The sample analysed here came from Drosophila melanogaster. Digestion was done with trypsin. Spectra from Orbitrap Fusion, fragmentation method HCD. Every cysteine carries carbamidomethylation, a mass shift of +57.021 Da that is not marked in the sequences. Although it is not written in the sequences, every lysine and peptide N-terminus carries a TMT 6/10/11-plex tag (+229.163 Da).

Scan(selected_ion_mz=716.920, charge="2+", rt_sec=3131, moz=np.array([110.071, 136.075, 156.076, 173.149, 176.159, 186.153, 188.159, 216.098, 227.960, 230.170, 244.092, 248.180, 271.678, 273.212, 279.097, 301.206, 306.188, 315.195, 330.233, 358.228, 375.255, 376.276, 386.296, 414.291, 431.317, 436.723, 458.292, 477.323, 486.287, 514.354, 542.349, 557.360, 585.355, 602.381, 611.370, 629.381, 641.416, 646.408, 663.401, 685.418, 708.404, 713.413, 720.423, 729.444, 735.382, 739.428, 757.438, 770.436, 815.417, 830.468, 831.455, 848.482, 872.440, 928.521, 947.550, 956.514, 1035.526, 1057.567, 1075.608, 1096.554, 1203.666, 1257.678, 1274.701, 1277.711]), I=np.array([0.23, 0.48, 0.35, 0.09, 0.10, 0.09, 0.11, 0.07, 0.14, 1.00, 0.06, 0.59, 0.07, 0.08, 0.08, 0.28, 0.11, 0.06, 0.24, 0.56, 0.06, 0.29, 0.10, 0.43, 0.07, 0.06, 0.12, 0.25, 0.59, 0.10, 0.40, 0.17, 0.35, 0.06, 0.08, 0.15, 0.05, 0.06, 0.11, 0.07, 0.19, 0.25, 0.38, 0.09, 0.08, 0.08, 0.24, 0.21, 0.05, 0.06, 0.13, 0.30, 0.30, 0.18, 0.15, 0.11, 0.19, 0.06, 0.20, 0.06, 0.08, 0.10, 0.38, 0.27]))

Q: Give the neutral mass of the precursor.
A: Applying (m/z − 1.00728) × 2 yields 1431.825 Da.

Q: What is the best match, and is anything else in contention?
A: QQVQGWTK
Probability: 0.99

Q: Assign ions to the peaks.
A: 376.276 is y1; 477.323 is y2; 663.401 is y3; 720.423 is y4; 848.482 is y5; 947.550 is y6; 1075.608 is y7; 358.228 is b1; 486.287 is b2; 585.355 is b3; 713.413 is b4; 770.436 is b5; 956.514 is b6; 1057.567 is b7; 830.468 is y5-H2O; 831.455 is y5-NH3; 330.233 is a1; 458.292 is a2; 557.360 is a3; 685.418 is a4; 928.521 is a6; 708.404 is p-NH3²⁺; 230.170 is whole tag

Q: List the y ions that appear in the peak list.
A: y1, y2, y3, y4, y5, y6 and y7.

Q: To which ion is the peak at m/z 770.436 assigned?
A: Ion: b5. m/z: 770.436. Corresponds to the first 5 residues (QQVQG), charge 1+.

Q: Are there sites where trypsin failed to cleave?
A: It has none.